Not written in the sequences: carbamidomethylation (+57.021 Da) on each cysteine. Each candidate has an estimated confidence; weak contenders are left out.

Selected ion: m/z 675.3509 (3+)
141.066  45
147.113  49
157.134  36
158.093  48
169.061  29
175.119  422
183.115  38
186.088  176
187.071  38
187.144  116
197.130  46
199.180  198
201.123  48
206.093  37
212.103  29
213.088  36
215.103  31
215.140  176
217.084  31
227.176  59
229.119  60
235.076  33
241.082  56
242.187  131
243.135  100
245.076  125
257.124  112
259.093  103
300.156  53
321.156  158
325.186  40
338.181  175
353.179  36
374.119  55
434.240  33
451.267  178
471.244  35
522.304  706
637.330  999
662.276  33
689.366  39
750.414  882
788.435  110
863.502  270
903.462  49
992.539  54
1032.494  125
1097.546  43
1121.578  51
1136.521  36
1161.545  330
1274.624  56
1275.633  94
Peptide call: IKVNSM[Oxidation]VDEEIIDALYR (confidence 99%)
Formula: C88H146N22O30S
Calculated mass: 2023.0296 Da
Explained intensity: 86%
Cleavages seen: 12 of 16
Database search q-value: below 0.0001
Residues whose order the peaks leave open: I1-K2, V3-M6
Peak assignments: 175.119 y1 | 338.181 y2 | 451.267 y3 | 522.304 y4 | 637.330 y5 | 750.414 y6 | 863.502 y7 | 992.539 y8 | 1121.578 y9 | 242.187 b2 | 689.366 b6 | 788.435 b7 | 903.462 b8 | 1032.494 b9 | 1161.545 b10 | 1274.624 b11 | 158.093 y1-17 | 321.156 y2-17 | 434.240 y3-17 | 1097.546 b10-64 | 187.071 internal DA | 199.180 internal II-28 | 201.123 internal ID-28 | 215.103 internal VD | 215.140 internal EI-28 | 227.176 internal II | 229.119 internal ID | 235.076 internal SM[Oxidation] | 241.082 internal EE-18 | 243.135 internal EI | 245.076 internal DE | 259.093 internal EE | 300.156 internal IDA | 374.119 internal DEE | 471.244 internal EIID

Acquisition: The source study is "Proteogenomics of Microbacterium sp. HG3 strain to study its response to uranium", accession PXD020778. Sample species: Microbacterium sp. Experimental condition: strain: HG3. Proteolysis: trypsin. Spectra from Q Exactive HF.